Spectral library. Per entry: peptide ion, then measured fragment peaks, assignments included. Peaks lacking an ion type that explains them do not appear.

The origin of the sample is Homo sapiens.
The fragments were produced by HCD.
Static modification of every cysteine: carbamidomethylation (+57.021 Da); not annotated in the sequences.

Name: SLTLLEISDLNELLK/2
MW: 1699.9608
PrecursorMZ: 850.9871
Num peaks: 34
147.114 13 y1
173.129 7 a2
201.124 9 b2
215.139 6 int. LT
260.197 10 y2
284.161 17 b3-H2O
302.172 28 b3
373.282 9 y3
387.262 6 a4
397.245 38 b4-H2O
415.255 28 b4
457.267 3 int. TLLE
500.347 9 a5
502.327 5 y4
510.331 22 b5-H2O
528.341 24 b5
616.373 16 y5
629.390 6 a6
639.372 31 b6-H2O
657.385 33 b6
729.449 12 y6
750.932 7 y13++
752.462 12 b7-H2O
770.469 18 b7
839.495 7 b8-H2O
841.980 12 precursor-H2O++
844.480 41 y7
857.498 8 b8
931.512 99 y8
1044.597 71 y9
1155.632 6 y10-H2O
1173.641 100 y10
1286.725 51 y11
1500.865 6 y13
Probability: 0.99